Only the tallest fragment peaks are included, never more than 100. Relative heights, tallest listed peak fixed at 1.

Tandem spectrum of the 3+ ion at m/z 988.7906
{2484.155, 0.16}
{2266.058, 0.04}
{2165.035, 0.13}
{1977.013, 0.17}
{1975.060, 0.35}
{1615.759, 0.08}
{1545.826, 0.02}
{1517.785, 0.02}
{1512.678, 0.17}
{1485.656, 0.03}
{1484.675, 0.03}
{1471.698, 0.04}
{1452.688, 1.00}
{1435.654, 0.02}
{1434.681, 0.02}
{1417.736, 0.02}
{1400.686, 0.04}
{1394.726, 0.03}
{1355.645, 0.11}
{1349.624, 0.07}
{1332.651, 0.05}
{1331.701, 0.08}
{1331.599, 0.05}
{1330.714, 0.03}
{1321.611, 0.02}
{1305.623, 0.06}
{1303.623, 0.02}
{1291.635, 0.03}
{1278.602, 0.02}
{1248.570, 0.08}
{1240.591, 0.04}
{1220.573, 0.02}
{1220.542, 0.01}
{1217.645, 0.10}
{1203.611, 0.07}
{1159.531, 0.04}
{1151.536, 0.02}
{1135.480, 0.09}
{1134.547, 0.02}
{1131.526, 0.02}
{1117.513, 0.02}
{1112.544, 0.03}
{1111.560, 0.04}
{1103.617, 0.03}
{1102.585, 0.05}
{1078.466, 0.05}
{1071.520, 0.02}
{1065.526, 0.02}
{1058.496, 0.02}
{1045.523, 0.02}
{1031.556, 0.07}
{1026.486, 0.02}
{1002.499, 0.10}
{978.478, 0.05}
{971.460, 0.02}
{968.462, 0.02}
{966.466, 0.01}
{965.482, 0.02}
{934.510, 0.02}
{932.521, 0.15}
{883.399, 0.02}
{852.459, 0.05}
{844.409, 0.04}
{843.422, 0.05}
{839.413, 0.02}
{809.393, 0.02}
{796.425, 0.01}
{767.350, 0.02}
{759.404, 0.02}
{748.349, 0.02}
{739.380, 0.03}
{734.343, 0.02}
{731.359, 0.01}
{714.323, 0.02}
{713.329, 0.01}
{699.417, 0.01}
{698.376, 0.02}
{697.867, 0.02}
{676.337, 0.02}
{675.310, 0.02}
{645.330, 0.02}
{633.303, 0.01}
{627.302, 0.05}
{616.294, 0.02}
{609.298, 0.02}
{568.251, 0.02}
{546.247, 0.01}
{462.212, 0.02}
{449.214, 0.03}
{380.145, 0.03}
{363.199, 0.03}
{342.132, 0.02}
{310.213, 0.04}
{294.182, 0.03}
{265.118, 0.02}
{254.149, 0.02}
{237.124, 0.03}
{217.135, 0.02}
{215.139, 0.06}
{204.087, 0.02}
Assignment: EYRPVC(cam)GTDGITYPN(deam)EC(cam)VLC(cam)ATIFK
Reliability: confident, 98%
Calculated mass: 2963.3504 Da; Matched intensity: 41%; Backbone bonds with an ion: 13 of 24; From protein: Si:dkey-203a12.2 (spink2.7, A0A0R4IW50); Taxon: Danio rerio; Observed mass: 2963.350 Da; Residues the ladder does not order: E1-R3, P4-V5, C6-D9, C17-V18, C20-I23, F24-K25
Interpreted peaks:
1452.688,y12
1512.678,b13
1355.645,y11
1135.480,b10
1615.759,y13
1248.570,b11
1349.624,b12
1078.466,b9
852.459,y7
1331.599,b12-H2O
1111.560,y9
1240.591,y10
1484.675,a13
449.214,b3
294.182,y2
739.380,y6
675.310,b12 2+
1220.573,a11
645.330,b5
568.251,b10 2+
265.118,a2
342.132,internal PN(deam)E
934.510,y8-NH3
1435.654,y12-NH3
1434.681,y12-H2O

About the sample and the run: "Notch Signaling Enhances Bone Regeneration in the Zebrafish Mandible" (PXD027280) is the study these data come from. Sample species: Danio rerio. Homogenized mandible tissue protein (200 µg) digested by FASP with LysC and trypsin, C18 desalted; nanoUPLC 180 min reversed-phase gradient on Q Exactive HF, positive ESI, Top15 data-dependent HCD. Cleavage enzyme: trypsin. MS/MS acquired on Q Exactive HF. The peak lists were processed by MaxQuant, which moves fragments of known charge to their 1+ m/z.